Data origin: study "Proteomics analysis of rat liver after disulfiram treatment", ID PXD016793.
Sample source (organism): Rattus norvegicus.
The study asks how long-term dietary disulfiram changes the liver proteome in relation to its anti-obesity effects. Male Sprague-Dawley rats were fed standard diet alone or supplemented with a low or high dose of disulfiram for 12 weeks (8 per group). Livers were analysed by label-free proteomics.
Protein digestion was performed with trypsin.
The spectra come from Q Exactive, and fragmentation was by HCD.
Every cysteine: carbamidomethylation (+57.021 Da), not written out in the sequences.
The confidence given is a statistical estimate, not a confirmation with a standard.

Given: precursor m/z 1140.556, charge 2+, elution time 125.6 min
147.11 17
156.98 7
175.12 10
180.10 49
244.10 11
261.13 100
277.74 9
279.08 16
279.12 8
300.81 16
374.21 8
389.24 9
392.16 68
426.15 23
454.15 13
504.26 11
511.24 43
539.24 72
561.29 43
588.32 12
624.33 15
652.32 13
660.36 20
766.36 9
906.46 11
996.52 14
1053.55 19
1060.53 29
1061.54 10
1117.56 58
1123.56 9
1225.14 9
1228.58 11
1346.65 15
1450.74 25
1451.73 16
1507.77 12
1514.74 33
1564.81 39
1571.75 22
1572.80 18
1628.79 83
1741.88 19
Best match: IM(+15.99)MFIGGPATQGPGM(+15.99)VVGDELK
How sure: 98%
PTMs: oxidation on M2 and oxidation on M15 | Molecular formula: C99H162N24O31S3 | Calculated monoisotopic mass: 2279.1000 Da | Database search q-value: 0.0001 | Source protein: Protein transport protein SEC23 (Sec23a, F7F6X6) | Position in protein: 286-307 | Taxon: Rattus norvegicus
Peaks accounted for:
147.11 y1
261.13 b2
279.08 int. M(+15.99)M
279.12 int. MF
389.24 y3
392.16 b3
426.15 int. M(+15.99)MF
504.26 y4
511.24 a4
539.24 b4
561.29 y5
588.32 b5-CH4SO
624.33 a5
652.32 b5
660.36 y6
766.36 b7
906.46 y8
1060.53 y10
1117.56 y11
1228.58 y12-NH3
1346.65 y13
1450.74 y15-CH4SO
1507.77 y16-CH4SO
1514.74 y15
1571.75 y16
1628.79 y17
1741.88 y18